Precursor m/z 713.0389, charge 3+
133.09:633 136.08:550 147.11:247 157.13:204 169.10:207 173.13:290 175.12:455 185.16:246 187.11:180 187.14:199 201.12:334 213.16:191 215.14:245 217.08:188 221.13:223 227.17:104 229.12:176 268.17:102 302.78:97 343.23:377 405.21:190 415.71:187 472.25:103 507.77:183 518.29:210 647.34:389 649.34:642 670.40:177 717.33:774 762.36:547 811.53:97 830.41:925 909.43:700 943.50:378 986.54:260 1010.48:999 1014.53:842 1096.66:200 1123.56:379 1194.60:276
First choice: YRPNADILALTFDELTER [0.99]
Mods: none
Precursor mass error: +4.6 ppm
Bonds covered: 11 of 17
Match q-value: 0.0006
Order not fixed by the main ion series: Y1-D6, T16-E17
What each peak is:
  175.12 y_1
  405.21 y_3
  518.29 y_4
  647.34 y_5
  762.36 y_6
  909.43 y_7
  1010.48 y_8
  1123.56 y_9
  1194.60 y_10
  717.33 b_6
  830.41 b_7
  415.71 b_7^2+
  943.50 b_8
  472.25 b_8^2+
  1014.53 b_9
  507.77 b_9^2+
  986.54 a_9
  187.14 internal LT-CO
  201.12 internal DI-CO
  215.14 internal LT
  227.17 internal IL
  229.12 internal DI
  136.08 immonium Y

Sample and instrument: The peptides come from proteins digested with trypsin. For these measurements the instrument was Q Exactive.